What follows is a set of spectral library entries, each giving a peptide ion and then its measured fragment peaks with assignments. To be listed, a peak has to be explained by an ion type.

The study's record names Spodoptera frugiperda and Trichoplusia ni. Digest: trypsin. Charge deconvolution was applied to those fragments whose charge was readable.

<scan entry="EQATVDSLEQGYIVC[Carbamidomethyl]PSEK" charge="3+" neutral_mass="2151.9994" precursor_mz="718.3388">
<ms2>
  <peak MZ="129.102" y="8" ion="y1-18"/>
  <peak MZ="130.085" y="5" ion="y1-17"/>
  <peak MZ="136.076" y="55" ion="Y immonium"/>
  <peak MZ="147.113" y="19" ion="y1"/>
  <peak MZ="185.164" y="4" ion="IV-28 internal"/>
  <peak MZ="213.159" y="6" ion="IV internal"/>
  <peak MZ="215.140" y="6" ion="LE-28 internal"/>
  <peak MZ="240.097" y="39" ion="b2-18"/>
  <peak MZ="243.134" y="5" ion="LE internal"/>
  <peak MZ="258.108" y="29" ion="b2"/>
  <peak MZ="311.135" y="20" ion="b3-18"/>
  <peak MZ="316.149" y="6" ion="TVD internal"/>
  <peak MZ="334.176" y="6" ion="GYI internal"/>
  <peak MZ="363.190" y="5" ion="y3"/>
  <peak MZ="412.184" y="9" ion="b4-18"/>
  <peak MZ="442.231" y="9" ion="y4-18"/>
  <peak MZ="460.241" y="100" ion="y4"/>
  <peak MZ="511.256" y="18" ion="b5-18"/>
  <peak MZ="581.785" y="7" ion="y10-18^2"/>
  <peak MZ="602.268" y="9" ion="y5-18"/>
  <peak MZ="620.272" y="70" ion="y5"/>
  <peak MZ="713.311" y="28" ion="b7-18"/>
  <peak MZ="832.424" y="70" ion="y7"/>
  <peak MZ="995.482" y="27" ion="y8"/>
  <peak MZ="1052.511" y="67" ion="y9"/>
  <peak MZ="1158.536" y="6" ion="b11"/>
  <peak MZ="1163.545" y="8" ion="y10-17"/>
  <peak MZ="1180.557" y="8" ion="y10"/>
</ms2>
</scan>
Confidence: 99%

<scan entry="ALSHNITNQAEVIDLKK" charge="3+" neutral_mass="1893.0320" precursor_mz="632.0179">
<ms2>
  <peak MZ="129.103" y="33" ion="y1-18"/>
  <peak MZ="130.086" y="6" ion="y1-17"/>
  <peak MZ="147.113" y="20" ion="y1"/>
  <peak MZ="157.134" y="46" ion="a2"/>
  <peak MZ="185.129" y="28" ion="b2"/>
  <peak MZ="201.087" y="6" ion="AE internal"/>
  <peak MZ="216.098" y="7" ion="TN internal"/>
  <peak MZ="225.098" y="6" ion="SH internal"/>
  <peak MZ="229.118" y="6" ion="EV internal"/>
  <peak MZ="242.186" y="11" ion="LK internal"/>
  <peak MZ="243.108" y="8" ion="NQ internal"/>
  <peak MZ="272.162" y="6" ion="b3"/>
  <peak MZ="275.208" y="19" ion="y2"/>
  <peak MZ="328.186" y="10" ion="VID internal"/>
  <peak MZ="388.293" y="20" ion="y3"/>
  <peak MZ="413.755" y="7" ion="y7-18^2"/>
  <peak MZ="452.225" y="7" ion="LSHN internal"/>
  <peak MZ="457.233" y="8" ion="EVID internal"/>
  <peak MZ="503.321" y="28" ion="y4"/>
  <peak MZ="523.263" y="29" ion="b5"/>
  <peak MZ="608.353" y="19" ion="a6"/>
  <peak MZ="616.405" y="45" ion="y5"/>
  <peak MZ="636.347" y="46" ion="b6"/>
  <peak MZ="715.474" y="62" ion="y6"/>
  <peak MZ="719.381" y="26" ion="b7-18"/>
  <peak MZ="826.502" y="14" ion="y7-18"/>
  <peak MZ="833.425" y="15" ion="b8-18"/>
  <peak MZ="844.515" y="100" ion="y7"/>
  <peak MZ="851.441" y="62" ion="b8"/>
  <peak MZ="915.553" y="71" ion="y8"/>
  <peak MZ="962.476" y="25" ion="b9-17"/>
  <peak MZ="979.499" y="51" ion="b9"/>
  <peak MZ="1026.589" y="12" ion="y9-17"/>
  <peak MZ="1033.509" y="20" ion="b10-17"/>
  <peak MZ="1043.605" y="9" ion="y9"/>
  <peak MZ="1050.534" y="13" ion="b10"/>
  <peak MZ="1179.579" y="14" ion="b11"/>
</ms2>
</scan>
Confidence: 99%

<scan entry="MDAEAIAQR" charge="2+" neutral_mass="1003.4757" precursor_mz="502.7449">
<ms2>
  <peak MZ="173.093" y="5" ion="AE-28 internal"/>
  <peak MZ="175.119" y="15" ion="y1"/>
  <peak MZ="187.071" y="4" ion="DA internal"/>
  <peak MZ="201.088" y="8" ion="AE internal"/>
  <peak MZ="219.080" y="20" ion="a2"/>
  <peak MZ="247.075" y="52" ion="b2"/>
  <peak MZ="286.152" y="6" ion="y2-17"/>
  <peak MZ="303.178" y="7" ion="y2"/>
  <peak MZ="316.114" y="9" ion="DAE internal"/>
  <peak MZ="318.112" y="28" ion="b3"/>
  <peak MZ="374.215" y="38" ion="y3"/>
  <peak MZ="387.150" y="8" ion="DAEA internal"/>
  <peak MZ="419.160" y="3" ion="a4"/>
  <peak MZ="447.155" y="4" ion="b4"/>
  <peak MZ="487.299" y="41" ion="y4"/>
  <peak MZ="518.191" y="5" ion="b5"/>
  <peak MZ="558.337" y="93" ion="y5"/>
  <peak MZ="669.366" y="4" ion="y6-18"/>
  <peak MZ="687.378" y="52" ion="y6"/>
  <peak MZ="740.405" y="2" ion="y7-18"/>
  <peak MZ="758.416" y="100" ion="y7"/>
  <peak MZ="855.435" y="3" ion="y8-18"/>
  <peak MZ="856.423" y="3" ion="y8-17"/>
  <peak MZ="873.443" y="97" ion="y8"/>
</ms2>
</scan>
Confidence: 99%